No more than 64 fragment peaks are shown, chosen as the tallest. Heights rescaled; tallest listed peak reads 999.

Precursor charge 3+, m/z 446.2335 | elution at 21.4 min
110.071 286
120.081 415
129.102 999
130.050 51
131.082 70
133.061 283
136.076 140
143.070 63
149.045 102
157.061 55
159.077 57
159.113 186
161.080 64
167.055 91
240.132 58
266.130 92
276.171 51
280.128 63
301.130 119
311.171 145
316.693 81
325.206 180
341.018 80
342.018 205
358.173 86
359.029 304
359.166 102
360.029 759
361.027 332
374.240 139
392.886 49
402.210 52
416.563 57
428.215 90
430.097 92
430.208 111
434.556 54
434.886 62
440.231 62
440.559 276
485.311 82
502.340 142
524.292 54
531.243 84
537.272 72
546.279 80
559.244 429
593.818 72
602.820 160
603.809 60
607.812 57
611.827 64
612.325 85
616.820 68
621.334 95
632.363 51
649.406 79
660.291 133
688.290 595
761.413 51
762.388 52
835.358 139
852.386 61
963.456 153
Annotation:
* 133.061 = y1+
* 374.240 = y3+
* 502.340 = y4+
* 649.406 = y5+
* 325.206 = y5++
* 359.166 = b3+
* 430.208 = b4+
* 559.244 = b5+
* 280.128 = b5++
* 688.290 = b6+
* 835.358 = b7+
* 963.456 = b8+
* 546.279 = b9++
* 602.820 = b10++
* 485.311 = y4-NH3+
* 316.693 = y5-NH3++
* 761.413 = y6-NH3+
* 616.820 = y10-NH3++
* 537.272 = b9-H2O++
* 593.818 = b10-H2O++
* 402.210 = a4+
* 660.291 = a6+
* 440.231 = p-H2O+++
* 440.559 = p-NH3+++
* 276.171 = int. FK
* 120.081 = imm. F
Rank 1: SDRAEEFKKLN
Confidence in the match: confident, 99%
Theoretical neutral mass: 1335.6783 Da
Intensity explained: 43%
From protein: Peroxiredoxin-1 (PRDX1, Q06830)
Protein's organism: Homo sapiens
Observed mass: 1335.679 Da
Order not shown by the fragments: S1-R3

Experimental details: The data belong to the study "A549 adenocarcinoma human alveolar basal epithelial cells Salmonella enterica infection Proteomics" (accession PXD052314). The study covers Escherichia coli and Homo sapiens. Sample details: strain: A549; material: cells. The analysis was done without digesting the sample with a protease. Mass spectrometer Orbitrap Exploris 480, fragmentation HCD.